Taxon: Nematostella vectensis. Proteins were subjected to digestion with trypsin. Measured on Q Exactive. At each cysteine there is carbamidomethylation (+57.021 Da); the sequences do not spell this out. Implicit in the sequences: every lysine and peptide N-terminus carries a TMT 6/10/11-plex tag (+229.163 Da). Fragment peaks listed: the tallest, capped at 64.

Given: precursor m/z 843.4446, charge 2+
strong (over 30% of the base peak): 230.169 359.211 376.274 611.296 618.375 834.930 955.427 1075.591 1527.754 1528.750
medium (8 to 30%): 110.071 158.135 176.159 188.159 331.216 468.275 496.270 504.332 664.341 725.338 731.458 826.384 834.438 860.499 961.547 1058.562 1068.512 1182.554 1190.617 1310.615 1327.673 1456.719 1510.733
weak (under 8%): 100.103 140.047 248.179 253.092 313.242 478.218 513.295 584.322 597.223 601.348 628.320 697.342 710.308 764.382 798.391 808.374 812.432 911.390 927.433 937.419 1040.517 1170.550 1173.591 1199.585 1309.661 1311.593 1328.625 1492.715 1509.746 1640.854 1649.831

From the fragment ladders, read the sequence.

The precursor has m/z 843.4446 and charge 2+, which gives a neutral mass of 1684.875 Da.

y series | from C-terminus | start H2O + H+ (19.018):
y1 376.274: +357.256 = K(+229.16)
y2 504.332: +128.058 = Q
y3 618.375: +114.043 = N
y4 731.458: +113.083 = L/I
y5 860.499: +129.041 = E
y6 961.547: +101.048 = T
y7 1075.591: +114.044 = N
y8 1190.617: +115.026 = D
y9 1327.673: +137.056 = H
Whole peptide (MH+) minus the last y ion: 358.21 = E with the terminal +229.16

The b-ion series, read from the N-terminus, with a start of 1.007 (one proton):
b1 359.211: +358.204 = E with the terminal +229.16
b2 496.270: +137.059 = H
b3 611.296: +115.026 = D
b4 725.338: +114.042 = N
b5 826.384: +101.046 = T
b6 955.427: +129.043 = E
b7 1068.512: +113.085 = L/I
b8 1182.554: +114.042 = N
b9 1310.615: +128.061 = Q
Beyond the last b ion, up to the whole peptide (MH+, less water): 357.26 = K(+229.16)

Matched to EHDNTEINQK, 1684.879 Da calc. The ladders do not distinguish L from I.

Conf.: confident
Explained peaks: 110.071 imm H | 230.169 intact tag | 253.092 int HD | 331.216 a1 | 359.211 b1 | 376.274 y1 | 468.275 a2 | 478.218 b6 2+ | 496.270 b2 | 504.332 y2 | 601.348 y3-NH3 | 611.296 b3 | 618.375 y3 | 664.341 y9 2+ | 697.342 a4 | 725.338 b4 | 731.458 y4 | 798.391 a5 | 808.374 b5-H2O | 826.384 b5 | 834.438 parent-H2O 2+ | 834.930 parent-NH3 2+ | 860.499 y5 | 927.433 a6 | 937.419 b6-H2O | 955.427 b6 | 961.547 y6 | 1040.517 a7 | 1058.562 y7-NH3 | 1068.512 b7 | 1075.591 y7 | 1173.591 y8-NH3 | 1182.554 b8 | 1190.617 y8 | 1309.661 y9-H2O | 1310.615 b9 | 1327.673 y9